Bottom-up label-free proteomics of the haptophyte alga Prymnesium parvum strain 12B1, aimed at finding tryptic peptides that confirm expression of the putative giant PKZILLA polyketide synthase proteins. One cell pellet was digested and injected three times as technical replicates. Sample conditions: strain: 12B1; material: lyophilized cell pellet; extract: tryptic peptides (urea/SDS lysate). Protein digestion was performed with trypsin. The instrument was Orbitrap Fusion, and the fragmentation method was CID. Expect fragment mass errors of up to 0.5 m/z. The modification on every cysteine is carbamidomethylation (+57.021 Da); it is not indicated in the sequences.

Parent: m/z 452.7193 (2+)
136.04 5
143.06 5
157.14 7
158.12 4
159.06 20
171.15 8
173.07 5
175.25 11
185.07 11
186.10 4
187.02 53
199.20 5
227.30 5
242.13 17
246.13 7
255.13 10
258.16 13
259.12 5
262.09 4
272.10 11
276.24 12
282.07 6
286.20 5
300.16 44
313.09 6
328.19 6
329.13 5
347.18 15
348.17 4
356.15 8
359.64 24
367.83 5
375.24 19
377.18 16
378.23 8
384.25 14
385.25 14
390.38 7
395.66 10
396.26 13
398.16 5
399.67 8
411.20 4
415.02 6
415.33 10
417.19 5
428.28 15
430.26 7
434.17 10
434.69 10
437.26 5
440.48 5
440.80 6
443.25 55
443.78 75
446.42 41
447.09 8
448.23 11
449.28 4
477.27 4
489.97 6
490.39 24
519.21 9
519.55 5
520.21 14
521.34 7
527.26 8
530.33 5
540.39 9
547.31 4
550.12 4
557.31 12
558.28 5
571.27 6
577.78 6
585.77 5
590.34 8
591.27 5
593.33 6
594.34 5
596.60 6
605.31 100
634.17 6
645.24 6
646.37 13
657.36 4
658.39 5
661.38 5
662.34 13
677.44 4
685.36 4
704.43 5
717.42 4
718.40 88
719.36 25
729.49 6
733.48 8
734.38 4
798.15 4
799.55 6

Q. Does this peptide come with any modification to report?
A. No reportable modification.

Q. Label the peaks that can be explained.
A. 157.14 (y1-18); 159.06 (a2); 175.25 (y1); 187.02 (b2); 258.16 (y2-18); 272.10 (a3); 276.24 (y2); 282.07 (b3-18); 300.16 (b3); 375.24 (y3); 415.33 (b4); 443.78 (parent-18^2+); 490.39 (y4); 530.33 (b5); 605.31 (y5); 718.40 (y6); 719.36 (y6 isotope)

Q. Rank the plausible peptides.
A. DALDDVTR, near certain

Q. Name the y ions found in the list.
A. y1, y2, y3, y4, y5 and y6.

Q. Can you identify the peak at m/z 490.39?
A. At m/z 490.39 the ion is y4, which denotes the last 4 residues (DVTR), charge 1+.